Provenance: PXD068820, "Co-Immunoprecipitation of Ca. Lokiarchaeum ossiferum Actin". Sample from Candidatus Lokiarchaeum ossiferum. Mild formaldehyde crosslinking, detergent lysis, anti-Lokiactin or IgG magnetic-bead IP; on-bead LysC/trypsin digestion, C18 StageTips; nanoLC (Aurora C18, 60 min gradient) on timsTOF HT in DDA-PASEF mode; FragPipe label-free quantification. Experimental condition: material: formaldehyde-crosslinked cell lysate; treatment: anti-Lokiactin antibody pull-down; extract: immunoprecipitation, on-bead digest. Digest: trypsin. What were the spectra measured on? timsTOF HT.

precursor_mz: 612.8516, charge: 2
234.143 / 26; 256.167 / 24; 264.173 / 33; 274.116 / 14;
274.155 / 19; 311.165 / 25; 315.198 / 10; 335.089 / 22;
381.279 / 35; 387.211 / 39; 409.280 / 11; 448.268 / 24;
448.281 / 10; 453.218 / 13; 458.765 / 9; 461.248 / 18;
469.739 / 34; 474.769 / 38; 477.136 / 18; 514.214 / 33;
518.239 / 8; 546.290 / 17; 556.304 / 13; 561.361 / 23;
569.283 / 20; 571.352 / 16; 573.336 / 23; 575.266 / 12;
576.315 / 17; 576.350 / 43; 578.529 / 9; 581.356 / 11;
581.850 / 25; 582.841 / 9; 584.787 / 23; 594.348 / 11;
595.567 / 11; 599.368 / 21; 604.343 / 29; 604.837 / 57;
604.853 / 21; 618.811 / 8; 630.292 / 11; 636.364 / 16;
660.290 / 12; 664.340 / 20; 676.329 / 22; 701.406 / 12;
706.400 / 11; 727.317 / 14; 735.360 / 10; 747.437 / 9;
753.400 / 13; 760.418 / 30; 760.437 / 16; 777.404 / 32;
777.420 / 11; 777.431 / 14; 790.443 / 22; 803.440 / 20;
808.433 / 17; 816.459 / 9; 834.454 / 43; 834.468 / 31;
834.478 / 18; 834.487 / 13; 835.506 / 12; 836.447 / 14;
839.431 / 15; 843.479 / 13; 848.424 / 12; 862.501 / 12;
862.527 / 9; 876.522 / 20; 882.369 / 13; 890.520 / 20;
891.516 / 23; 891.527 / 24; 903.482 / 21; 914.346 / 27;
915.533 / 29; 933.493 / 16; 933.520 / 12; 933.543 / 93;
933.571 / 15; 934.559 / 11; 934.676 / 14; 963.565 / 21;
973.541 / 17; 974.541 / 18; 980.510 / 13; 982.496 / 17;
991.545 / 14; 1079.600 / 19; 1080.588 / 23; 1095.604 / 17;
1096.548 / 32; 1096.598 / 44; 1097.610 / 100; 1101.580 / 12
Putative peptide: KYVSWLLTSK
Certainty: 99%
Mods: none
Elemental formula: C59H93N13O15
Theoretical neutral mass: 1223.6914 Da
Intensity explained: 27%
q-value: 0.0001
Taxon: Candidatus Lokiarchaeum
Neutral mass: 1223.689 Da
Order taken from the database: S9-K10
Fragment ions:
m/z 234.14: y2
m/z 264.17: a2
m/z 274.16: b2-H2O
m/z 448.28: y4
m/z 458.77: y8-NH3²⁺
m/z 461.25: b4-NH3
m/z 561.36: y5
m/z 604.34: precursor-NH3²⁺
m/z 664.34: b5
m/z 747.44: y6
m/z 760.42: b6-NH3
m/z 777.43: b6
m/z 816.46: y7-H2O
m/z 834.47: y7
m/z 890.52: b7
m/z 891.52: b7 M+1
m/z 915.53: y8-H2O
m/z 933.54: y8
m/z 963.57: a8
m/z 973.54: b8-H2O
m/z 974.54: b8-NH3
m/z 991.55: b8
m/z 1096.60: y9